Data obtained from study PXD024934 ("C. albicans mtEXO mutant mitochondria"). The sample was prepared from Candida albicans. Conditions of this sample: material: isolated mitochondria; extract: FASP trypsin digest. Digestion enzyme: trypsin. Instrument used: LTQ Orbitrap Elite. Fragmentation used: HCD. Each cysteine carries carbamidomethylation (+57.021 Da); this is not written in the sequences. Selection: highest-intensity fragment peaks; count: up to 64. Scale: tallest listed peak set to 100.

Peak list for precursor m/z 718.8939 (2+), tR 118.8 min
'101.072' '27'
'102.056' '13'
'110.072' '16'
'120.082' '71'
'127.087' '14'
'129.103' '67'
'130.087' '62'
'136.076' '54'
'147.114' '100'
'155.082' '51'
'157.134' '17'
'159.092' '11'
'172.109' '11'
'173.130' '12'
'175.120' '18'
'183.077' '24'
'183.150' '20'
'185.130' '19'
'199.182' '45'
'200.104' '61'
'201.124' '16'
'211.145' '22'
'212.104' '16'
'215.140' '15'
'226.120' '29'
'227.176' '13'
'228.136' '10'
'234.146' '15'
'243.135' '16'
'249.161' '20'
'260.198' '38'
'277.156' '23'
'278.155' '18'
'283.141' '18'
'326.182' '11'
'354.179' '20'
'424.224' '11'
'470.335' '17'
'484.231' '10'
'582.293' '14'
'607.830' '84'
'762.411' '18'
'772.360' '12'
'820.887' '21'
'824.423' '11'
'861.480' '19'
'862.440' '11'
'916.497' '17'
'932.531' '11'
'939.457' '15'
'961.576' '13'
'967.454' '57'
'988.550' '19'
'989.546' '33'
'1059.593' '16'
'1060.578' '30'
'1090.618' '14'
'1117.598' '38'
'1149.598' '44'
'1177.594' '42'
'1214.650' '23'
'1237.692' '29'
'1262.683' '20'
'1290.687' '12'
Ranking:
* AQFEQLVEPLIK plus a sodium ion in place of a proton (+21.982 Da), site not determined (high)
Peaks accounted for: 147.114 = y1, 260.198 = y2, 470.335 = y4, 961.576 = y8, 1090.618 = y9, 1237.692 = y10, 200.104 = b2, 967.454 = b8, 1177.594 = b10, 1290.687 = b11, 129.103 = y1-H2O, 130.087 = y1-NH3, 183.077 = b2-NH3, 172.109 = a2, 939.457 = a8, 1149.598 = a10, 1262.683 = a11, 101.072 = imm Q, 102.056 = imm E, 120.082 = imm F